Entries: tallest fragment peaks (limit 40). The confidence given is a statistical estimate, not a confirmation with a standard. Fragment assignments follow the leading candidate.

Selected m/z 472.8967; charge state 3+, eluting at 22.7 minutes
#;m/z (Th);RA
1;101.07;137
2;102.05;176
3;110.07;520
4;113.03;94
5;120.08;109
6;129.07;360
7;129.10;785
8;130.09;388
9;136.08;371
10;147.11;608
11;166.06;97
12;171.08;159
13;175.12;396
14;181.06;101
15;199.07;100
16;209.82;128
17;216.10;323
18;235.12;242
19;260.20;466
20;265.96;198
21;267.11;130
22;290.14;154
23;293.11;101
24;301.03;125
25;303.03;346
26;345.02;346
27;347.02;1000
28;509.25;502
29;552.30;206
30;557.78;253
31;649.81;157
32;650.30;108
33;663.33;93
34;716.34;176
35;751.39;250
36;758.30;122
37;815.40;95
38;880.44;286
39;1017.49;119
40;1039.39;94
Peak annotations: 147.11 y1 | 260.20 y2 | 552.30 y4 | 751.39 y6 | 880.44 y7 | 1017.49 y8 | 509.25 y8^2 | 557.78 y9^2 | 216.10 b2 | 129.10 y1-18 | 130.09 y1-17 | 663.33 y5-17 | 649.81 y11-17^2 | 199.07 b2-17 | 235.12 PH internal | 267.11 HE internal | 293.11 YE internal | 101.07 Q immonium | 102.05 E immonium | 110.07 H immonium | 136.08 Y immonium
Interpretation: TNSPHEAQYEIK
P(correct): 0.50
Lower-ranked matches: TNSPHEAQYELK 0.50
I/L variants: identical fragment masses.

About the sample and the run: Proteins were proteolysed with trypsin. Data were collected on Q Exactive HF-X.